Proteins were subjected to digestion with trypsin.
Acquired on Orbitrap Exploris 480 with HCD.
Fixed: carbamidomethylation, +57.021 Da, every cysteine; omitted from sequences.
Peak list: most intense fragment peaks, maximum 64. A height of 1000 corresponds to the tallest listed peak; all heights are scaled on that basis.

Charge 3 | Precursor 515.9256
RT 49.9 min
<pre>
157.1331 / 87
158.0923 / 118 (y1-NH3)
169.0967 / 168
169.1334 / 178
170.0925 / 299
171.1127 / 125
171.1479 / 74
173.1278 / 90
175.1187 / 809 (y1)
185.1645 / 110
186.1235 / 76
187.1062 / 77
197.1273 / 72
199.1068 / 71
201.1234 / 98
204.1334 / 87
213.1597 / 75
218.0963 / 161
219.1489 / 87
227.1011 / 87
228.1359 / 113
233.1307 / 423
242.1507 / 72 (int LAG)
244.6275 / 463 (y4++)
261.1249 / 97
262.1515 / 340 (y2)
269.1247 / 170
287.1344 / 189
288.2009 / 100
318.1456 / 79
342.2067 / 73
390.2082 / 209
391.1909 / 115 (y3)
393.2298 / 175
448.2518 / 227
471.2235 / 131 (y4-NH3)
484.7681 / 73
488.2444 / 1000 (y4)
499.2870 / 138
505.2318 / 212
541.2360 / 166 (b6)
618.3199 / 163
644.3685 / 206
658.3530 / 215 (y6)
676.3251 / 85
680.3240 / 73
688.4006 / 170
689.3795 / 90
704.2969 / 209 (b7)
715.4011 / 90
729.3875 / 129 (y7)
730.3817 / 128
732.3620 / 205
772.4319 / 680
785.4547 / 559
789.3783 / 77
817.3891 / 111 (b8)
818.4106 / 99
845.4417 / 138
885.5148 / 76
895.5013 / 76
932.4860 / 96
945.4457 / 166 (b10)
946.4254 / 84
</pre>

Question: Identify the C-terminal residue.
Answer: Arginine, R.

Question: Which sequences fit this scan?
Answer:
- SSTGHAYLAGLPESR (prob. 0.99)
Looks chimeric with: VSLNLDGTGR, charge 2, m/z 516.28; its peaks: b2 187.1062, y4 390.2082, y6 618.3199, y7 732.3620, y8 845.4417